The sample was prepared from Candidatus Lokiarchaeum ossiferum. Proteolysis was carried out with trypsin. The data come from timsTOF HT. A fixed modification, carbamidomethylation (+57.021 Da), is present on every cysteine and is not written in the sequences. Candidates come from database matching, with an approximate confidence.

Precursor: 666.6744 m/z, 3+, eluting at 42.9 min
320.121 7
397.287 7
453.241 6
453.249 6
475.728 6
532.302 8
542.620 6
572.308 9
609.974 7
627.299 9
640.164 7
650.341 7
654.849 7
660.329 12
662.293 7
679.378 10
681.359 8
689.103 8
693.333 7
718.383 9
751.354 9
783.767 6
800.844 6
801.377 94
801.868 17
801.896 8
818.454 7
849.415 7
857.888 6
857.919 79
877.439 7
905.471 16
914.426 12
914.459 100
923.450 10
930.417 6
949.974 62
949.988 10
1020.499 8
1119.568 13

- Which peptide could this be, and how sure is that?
  VAIITDEHVDPEFGTGAVK, probability 99%

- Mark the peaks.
  - y7, 679.378
- y9, 905.471
- y9^2, 453.241
- y10, 1020.499
- y11, 1119.568
- y13^2, 693.333
- y15^2, 801.377
- y16^2, 857.919
- y17^2, 914.459
- y17^3, 609.974
- y18^2, 949.974
- b12^2, 660.329